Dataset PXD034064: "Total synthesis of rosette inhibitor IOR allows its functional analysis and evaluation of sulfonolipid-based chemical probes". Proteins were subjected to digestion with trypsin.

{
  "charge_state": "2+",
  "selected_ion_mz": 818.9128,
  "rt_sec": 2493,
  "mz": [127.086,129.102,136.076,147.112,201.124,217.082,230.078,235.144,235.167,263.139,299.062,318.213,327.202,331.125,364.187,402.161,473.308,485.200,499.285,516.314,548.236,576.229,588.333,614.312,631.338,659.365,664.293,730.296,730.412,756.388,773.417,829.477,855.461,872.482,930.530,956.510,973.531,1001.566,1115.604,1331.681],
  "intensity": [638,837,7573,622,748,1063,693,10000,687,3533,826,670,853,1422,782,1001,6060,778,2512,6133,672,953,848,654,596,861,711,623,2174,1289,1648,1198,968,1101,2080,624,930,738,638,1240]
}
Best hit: YVTDNATVAADPTK[Carbamyl]K (high, 90%)
Modifications: carbamylation on K14
Molecular formula: C70H113N19O26
Cleavages seen: 9 of 14
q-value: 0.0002
Source protein: 60S ribosomal protein L3 (PTSG_12049, F2U659)
Precursor neutral mass: 1635.811 Da
Stretches of unproven order: Y1-V2, D4-A6, P12-T13
Assignments:
  129.102 y1-H2O
  136.076 imm Y
  147.112 y1
  201.124 int VT
  217.082 int TD
  230.078 int DN
  235.144 a2
  263.139 b2
  318.213 y2
  331.125 int TDN
  364.187 b3
  402.161 int TDNA
  499.285 y4-NH3
  516.314 y4
  576.229 b5-NH3
  614.312 y5-NH3
  631.338 y5
  664.293 b6
  756.388 y7-NH3
  773.417 y7
  855.461 y8-NH3
  872.482 y8
  956.510 y9-NH3
  973.531 y9